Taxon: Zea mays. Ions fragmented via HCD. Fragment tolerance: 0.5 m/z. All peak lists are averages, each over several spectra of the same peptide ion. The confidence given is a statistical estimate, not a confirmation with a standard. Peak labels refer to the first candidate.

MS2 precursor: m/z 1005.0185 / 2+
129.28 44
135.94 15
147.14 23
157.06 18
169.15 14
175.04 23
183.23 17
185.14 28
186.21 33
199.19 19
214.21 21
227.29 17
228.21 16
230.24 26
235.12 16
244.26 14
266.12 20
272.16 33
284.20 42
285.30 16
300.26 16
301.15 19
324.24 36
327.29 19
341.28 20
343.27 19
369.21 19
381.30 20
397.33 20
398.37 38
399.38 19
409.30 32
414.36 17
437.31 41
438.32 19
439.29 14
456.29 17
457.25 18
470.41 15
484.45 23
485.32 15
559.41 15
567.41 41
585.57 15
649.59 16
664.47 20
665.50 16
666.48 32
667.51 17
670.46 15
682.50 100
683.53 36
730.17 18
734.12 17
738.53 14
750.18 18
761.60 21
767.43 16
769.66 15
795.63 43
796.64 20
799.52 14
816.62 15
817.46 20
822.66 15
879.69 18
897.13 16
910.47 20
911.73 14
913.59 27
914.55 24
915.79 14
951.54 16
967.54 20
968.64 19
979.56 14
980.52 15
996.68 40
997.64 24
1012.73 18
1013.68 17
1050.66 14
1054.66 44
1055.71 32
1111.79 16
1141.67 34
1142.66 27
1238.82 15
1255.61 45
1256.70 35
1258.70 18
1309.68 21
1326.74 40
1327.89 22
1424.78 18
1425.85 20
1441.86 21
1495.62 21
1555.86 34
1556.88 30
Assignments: 147.14 -> y1 +K | 284.20 -> y2 +H | 397.33 -> y3 +L | 585.57 -> y5 +TS | 682.50 -> y6 +P | 795.63 -> y7 +L | 910.47 -> y8 +D | 967.54 -> y9 +G | 1054.66 -> y10 +S | 1141.67 -> y11 +S | 1255.61 -> y12 +N | 1326.74 -> y13 +A | 1441.86 -> y14 +D | 1555.86 -> y15 +N | 228.21 -> b2 +QV | 341.28 -> b3 +L | 1424.78 -> b14 | 129.28 -> y1-H2O | 567.41 -> y5-H2O | 324.24 -> b3-NH3 | 437.31 -> b4-NH3 | 666.48 -> b6-NH3 | 484.45 -> y4 or y9 2+ | 1309.68 -> b13-H2O or y13-NH3 | 667.51 -> b6-NH3 iso1 | 796.64 -> y7 iso1 | 1055.71 -> y10 iso1 | 1142.66 -> y11 iso1 | 1256.70 -> y12 iso1 | 1327.89 -> y13 iso1 | 1556.88 -> y15 iso1
Assignment: QVLINDANSSGDLPTSLHK (prob. 0.99)
Modified residues: none
Matched intensity: 42%